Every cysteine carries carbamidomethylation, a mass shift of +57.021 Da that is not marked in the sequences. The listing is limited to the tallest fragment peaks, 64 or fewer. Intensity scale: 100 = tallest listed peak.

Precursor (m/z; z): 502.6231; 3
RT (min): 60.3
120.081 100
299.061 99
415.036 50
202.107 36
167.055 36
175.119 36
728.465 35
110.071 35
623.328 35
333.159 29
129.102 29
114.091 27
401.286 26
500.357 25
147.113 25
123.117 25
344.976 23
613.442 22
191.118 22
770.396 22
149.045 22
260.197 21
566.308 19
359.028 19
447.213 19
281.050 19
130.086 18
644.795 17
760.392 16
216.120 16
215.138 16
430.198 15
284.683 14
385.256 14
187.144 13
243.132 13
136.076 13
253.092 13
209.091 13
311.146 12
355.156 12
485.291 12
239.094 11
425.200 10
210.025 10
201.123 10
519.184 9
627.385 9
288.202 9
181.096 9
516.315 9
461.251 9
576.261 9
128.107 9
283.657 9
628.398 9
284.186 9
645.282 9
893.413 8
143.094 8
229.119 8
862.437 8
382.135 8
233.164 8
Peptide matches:
#1 [Acetyl]-TRHNNLDLVIIR, 30%
What each peak is: 110.071: Imm-H, 175.119: y1, 288.202: y2, 333.159: b5 2+, 401.286: y3, 447.213: b7 2+, 500.357: y4, 613.442: y5, 728.465: y6, 760.392: b6-H2O, 893.413: b7

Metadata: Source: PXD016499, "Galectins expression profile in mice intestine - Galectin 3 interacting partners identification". This sample is of Mus musculus origin. Experimental condition: strain: C57BL/6; material: jejunum enterocytes. Enzymatic digestion was performed using trypsin. Tandem mass spectra were obtained by HCD.